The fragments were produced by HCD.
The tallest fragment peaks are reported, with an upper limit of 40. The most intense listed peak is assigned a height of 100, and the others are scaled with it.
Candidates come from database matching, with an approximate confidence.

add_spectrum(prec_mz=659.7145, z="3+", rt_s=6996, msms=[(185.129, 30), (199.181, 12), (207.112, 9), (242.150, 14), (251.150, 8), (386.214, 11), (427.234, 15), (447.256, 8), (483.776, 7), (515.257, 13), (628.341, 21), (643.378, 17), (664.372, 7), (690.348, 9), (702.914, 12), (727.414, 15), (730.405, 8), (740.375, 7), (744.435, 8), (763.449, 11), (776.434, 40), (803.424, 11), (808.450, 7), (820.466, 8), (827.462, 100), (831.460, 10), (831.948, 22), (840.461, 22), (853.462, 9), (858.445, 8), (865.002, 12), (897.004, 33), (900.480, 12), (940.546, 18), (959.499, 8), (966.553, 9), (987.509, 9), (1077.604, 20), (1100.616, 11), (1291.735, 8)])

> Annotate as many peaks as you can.
| m/z | ion |
|---|---|
| 447.256 | y4 |
| 643.378 | y6 |
| 730.405 | y7 |
| 827.462 | y8 |
| 940.546 | y9 |
| 1077.604 | y10 |
| 1291.735 | y12 |
| 702.914 | y13++ |
| 776.434 | y14++ |
| 840.461 | y15++ |
| 897.004 | y16++ |
| 185.129 | b2 |
| 744.435 | y14-CH4SO++ |
| 831.460 | y15-H2O++ |
| 831.948 | y15-NH3++ |
| 865.002 | y16-CH4SO++ |
| 242.150 | int(LQ) |
| 251.150 | int(IH) |

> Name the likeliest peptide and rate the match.
ALLQM(+15.99)ITIHLPSPVTAQK
Chance of being right: 0.99

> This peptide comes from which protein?
Elongation factor 2 (EEF2, P13639), residues 349 to 366.

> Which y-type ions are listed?
y4, y6, y7, y8, y9, y10, y12, y13, y14, y15 and y16.